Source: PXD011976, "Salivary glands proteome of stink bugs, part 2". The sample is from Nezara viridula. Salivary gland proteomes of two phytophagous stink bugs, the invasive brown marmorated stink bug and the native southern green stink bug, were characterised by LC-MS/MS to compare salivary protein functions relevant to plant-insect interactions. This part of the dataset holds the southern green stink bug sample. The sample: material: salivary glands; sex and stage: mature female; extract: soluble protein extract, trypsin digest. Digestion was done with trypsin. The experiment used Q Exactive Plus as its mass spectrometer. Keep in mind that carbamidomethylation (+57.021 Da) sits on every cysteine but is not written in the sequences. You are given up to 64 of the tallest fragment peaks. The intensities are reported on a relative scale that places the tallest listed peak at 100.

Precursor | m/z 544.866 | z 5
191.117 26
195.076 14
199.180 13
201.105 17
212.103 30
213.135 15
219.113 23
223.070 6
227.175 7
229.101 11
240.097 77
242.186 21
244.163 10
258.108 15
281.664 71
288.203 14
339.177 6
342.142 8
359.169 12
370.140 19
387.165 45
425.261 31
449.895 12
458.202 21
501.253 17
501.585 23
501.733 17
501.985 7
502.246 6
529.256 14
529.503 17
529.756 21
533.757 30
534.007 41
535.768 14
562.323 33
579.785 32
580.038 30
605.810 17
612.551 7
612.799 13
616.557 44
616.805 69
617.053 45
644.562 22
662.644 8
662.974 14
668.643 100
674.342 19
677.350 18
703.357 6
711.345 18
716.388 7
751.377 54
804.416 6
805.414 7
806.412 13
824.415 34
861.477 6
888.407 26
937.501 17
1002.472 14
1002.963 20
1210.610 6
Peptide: EQFALKPMNCPGHCLIFDHHIR (99%)
Matched intensity: 57%; Cleavages seen: 13 of 21; Source protein: threonine--tRNA ligase (NEZAVI_LOCUS11481, A0A9P0HIP2); Taxon: Nezara viridula; Precursor neutral mass: 2719.294 Da
Annotation: y2 288.203 | y3 425.261 | y3^2+ 213.135 | y4 562.323 | y4^2+ 281.664 | y5 677.350 | y5^2+ 339.177 | y6 824.415 | y7 937.501 | y9 1210.610 | y9^2+ 605.810 | y10^2+ 674.342 | y10^3+ 449.895 | y12^2+ 751.377 | y12^3+ 501.253 | y14^2+ 888.407 | y16^3+ 668.643 | y17^3+ 711.345 | b2 258.108 | y6-18 806.412 | b2-18 240.097 | b3-18 387.165 | b4-18 458.202 | FA-28 internal 191.117 | LI-28 internal 199.180 | PM-28 internal 201.105 | FA internal 219.113 | LI internal 227.175 | PM internal 229.101 | LK internal 242.186 | y12^3+ 13C 501.585